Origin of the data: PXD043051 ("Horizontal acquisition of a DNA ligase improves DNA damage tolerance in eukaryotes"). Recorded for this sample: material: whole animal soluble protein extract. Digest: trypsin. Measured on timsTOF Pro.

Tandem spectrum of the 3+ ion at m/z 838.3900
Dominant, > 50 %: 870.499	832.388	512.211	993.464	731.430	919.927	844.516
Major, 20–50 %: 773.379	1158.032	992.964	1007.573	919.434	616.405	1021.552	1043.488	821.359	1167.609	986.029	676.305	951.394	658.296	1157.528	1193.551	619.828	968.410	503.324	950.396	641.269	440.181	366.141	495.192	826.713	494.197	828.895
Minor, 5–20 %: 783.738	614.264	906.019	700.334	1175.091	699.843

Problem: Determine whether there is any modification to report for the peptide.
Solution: Yes, as follows: carbamidomethylation on C10 and carbamidomethylation on C12.

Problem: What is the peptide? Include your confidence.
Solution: QANNTFYEFC(+57.02)AC(+57.02)YLDLDKLK [firm, 99%]

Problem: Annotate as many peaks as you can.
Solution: 440.181 = internal FYE | 503.324 = y4 | 512.211 = b5-NH3 | 616.405 = y5 | 619.828 = y10++ | 658.296 = b6-H2O | 676.305 = b6 | 699.843 = y11++ | 731.430 = y6 | 773.379 = y12++ | 821.359 = b7-H2O | 828.895 = y13-H2O++ | 832.388 = precursor-H2O+++ | 844.516 = y7 | 919.434 = y14++ | 950.396 = b8-H2O | 951.394 = b8-NH3 | 968.410 = b8 | 992.964 = y15++ | 993.464 = y15++ isotope | 1007.573 = y8 | 1043.488 = y16++ | 1157.528 = y18++ | 1158.032 = y18++ isotope | 1167.609 = y9

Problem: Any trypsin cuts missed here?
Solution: 1 found, after K18.

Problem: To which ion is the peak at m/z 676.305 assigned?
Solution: The ion at m/z 676.305 is b6, corresponding to the first 6 residues (QANNTF), charge 1+.

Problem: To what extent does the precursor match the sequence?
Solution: m/z calculated: 838.3874. Resulting error: +3.1 ppm.

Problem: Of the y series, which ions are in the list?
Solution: y4, y5, y6, y7, y8, y9, y10, y11, y12, y14, y15, y16 and y18.